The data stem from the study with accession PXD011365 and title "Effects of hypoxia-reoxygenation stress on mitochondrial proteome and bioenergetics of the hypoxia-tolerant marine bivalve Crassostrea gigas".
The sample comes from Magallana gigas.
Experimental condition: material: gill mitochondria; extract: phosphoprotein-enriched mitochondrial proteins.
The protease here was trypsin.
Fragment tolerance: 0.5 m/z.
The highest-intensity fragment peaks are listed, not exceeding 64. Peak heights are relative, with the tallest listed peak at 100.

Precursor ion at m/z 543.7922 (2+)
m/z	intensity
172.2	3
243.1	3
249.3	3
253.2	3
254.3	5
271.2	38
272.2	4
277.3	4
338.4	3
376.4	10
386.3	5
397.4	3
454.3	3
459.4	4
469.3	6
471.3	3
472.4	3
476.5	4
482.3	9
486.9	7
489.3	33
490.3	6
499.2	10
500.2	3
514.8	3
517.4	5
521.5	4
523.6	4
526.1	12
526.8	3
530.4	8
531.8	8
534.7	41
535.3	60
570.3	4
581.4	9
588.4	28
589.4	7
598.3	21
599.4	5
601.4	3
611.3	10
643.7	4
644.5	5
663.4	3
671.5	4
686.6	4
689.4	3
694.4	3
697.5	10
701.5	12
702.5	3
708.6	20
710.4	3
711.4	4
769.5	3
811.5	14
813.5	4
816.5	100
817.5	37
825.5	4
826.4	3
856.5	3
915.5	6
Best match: NGVDLVIDGGK
Est. probability: 99%
Modified residues: none
Matched intensity: 61%
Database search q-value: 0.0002
Neutral mass: 1085.570 Da
Order not shown by the fragments: N1-G2, D8-K11
Fragment matches:
172.2	b2
253.2	b3-H2O
254.3	b3-NH3
271.2	b3
376.4	y4
386.3	b4
472.4	y5-NH3
482.3	b5-NH3
489.3	y5
490.3	y5 isotope
499.2	b5
500.2	b5 isotope
534.7	p-H2O++
581.4	b6-NH3
588.4	y6
589.4	y6 isotope
598.3	b6
599.4	b6 isotope
694.4	b7-NH3
701.5	y7
702.5	y7 isotope
711.4	b7
816.5	y8
817.5	y8 isotope
915.5	y9